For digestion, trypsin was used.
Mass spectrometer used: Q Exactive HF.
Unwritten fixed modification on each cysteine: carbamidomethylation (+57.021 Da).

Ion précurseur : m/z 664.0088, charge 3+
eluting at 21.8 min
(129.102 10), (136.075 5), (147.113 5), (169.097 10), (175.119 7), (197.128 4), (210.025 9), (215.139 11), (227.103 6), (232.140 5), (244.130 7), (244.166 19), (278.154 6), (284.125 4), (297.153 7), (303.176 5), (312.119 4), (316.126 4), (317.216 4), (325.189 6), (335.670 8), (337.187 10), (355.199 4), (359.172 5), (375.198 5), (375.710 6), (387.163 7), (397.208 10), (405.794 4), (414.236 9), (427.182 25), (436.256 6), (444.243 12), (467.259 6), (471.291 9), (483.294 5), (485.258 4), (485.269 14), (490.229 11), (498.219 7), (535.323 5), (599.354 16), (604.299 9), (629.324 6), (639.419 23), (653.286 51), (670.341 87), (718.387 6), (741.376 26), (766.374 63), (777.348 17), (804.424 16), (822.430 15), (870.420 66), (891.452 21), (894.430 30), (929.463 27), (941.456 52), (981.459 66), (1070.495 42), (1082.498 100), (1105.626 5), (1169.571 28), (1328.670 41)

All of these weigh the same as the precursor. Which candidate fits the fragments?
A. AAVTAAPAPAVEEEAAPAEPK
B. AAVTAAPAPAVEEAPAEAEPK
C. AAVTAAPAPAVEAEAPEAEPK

Choice C, AAVTAAPAPAVEAEAPEAEPK.

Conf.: 99%
Interpreted peaks: y_6 670.341, y_8 870.420, y_9 941.456, y_10 1070.495, y_11 1169.571, y_7 741.376, internal EAPE 427.182, y_2 244.166, b_6 485.269, y_4 444.243, internal APAP 337.187, y_1-H2O 129.102, internal PAVE 397.208, b_5 414.236, y_6++ 335.670, internal TAA 244.130, internal PAPAV 436.256, b_4-H2O 325.189, b_6-H2O 467.259, y_1 147.113, y_3-H2O 355.199
Likely co-fragmented peptide: ELTSQIYDEAR, 2+, precursor 662.82. Ions: y_1 175.119, y_3 375.198, y_5 653.286, y_6 766.374, y_7 894.430, y_8 981.459